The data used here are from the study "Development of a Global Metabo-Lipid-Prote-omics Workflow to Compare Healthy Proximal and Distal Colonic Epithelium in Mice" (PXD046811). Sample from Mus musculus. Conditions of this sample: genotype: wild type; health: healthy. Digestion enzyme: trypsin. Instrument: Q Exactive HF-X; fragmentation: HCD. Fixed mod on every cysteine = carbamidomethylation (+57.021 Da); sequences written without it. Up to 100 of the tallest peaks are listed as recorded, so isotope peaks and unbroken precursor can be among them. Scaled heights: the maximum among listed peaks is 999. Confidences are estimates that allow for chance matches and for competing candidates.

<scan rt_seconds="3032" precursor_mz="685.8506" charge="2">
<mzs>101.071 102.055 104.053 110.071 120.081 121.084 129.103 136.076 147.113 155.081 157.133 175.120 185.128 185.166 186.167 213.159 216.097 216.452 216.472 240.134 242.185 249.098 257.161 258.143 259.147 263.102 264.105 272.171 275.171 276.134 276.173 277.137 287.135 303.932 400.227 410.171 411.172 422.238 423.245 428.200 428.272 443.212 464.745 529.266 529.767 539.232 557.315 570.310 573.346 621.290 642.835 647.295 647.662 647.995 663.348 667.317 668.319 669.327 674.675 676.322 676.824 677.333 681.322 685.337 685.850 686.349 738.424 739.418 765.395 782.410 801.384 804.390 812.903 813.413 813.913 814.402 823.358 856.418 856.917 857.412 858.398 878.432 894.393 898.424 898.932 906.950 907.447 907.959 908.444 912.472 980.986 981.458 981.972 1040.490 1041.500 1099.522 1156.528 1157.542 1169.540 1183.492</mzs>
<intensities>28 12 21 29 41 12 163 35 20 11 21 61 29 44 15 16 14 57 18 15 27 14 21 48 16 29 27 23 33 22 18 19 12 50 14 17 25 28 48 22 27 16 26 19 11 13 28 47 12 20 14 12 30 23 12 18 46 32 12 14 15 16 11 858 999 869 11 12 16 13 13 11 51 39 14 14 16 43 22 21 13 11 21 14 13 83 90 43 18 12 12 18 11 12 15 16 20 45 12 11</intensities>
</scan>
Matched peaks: 102.055 E immonium, 157.133 a2, 175.120 y1, 185.128 b2, 272.171 y2, 400.227 y6^2, 428.272 y3, 443.212 b4, 464.745 y7^2, 529.266 y8^2, 529.767 y8^2+i, 557.315 y4, 677.333 p-NH3^2, 685.850 p^2, 686.349 p^2+i, 782.410 y6-NH3, 1040.490 y8-NH3, 1099.522 b9, 1169.540 y9-NH3
Likeliest peptide: ALEEELEERPR
Chance of being right: 99%
Modifications: none
Monoisotopic mass: 1369.6838 Da
Explained intensity: 43%
Bond coverage: 8 of 10
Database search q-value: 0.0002
Protein's organism: Mus musculus
Observed mass: 1369.687 Da